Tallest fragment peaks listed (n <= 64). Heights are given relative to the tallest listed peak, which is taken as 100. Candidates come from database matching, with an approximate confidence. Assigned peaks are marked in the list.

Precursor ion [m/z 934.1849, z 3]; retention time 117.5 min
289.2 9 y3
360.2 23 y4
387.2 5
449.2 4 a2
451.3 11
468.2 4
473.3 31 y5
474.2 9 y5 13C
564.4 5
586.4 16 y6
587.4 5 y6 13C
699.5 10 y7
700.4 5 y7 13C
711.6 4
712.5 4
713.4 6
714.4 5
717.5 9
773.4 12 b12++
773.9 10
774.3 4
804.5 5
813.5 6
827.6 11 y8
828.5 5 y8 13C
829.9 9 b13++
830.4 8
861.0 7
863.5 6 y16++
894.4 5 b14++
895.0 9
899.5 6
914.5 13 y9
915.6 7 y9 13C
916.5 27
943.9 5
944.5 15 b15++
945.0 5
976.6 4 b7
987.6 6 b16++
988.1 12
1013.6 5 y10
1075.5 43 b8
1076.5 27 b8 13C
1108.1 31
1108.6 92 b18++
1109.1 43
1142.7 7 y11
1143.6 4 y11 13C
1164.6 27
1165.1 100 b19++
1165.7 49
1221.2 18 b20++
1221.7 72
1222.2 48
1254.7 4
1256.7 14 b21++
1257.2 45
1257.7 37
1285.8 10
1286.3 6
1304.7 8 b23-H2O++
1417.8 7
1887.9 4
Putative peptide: [+304.2071]-GDEPDSAVPFLLLEVSQLLLAGGR
Match confidence: probable, 90%
Modified residues: a TMTpro tag on the N-terminus
Theoretical neutral mass: 2799.5343 Da
Precursor mass error: -0.5 ppm
Backbone bonds with an ion: 12 of 23
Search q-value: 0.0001

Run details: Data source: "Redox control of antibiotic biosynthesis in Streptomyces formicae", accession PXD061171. Taxon: Streptomyces formicae. Sample conditions: material: whole-cell biomass; medium: SFM agar; time: 5 days growth. Protease: trypsin. Tandem mass spectra were obtained on Orbitrap Eclipse by means of CID fragmentation. Fragments were measured at unit resolution, so match them within 0.5 m/z.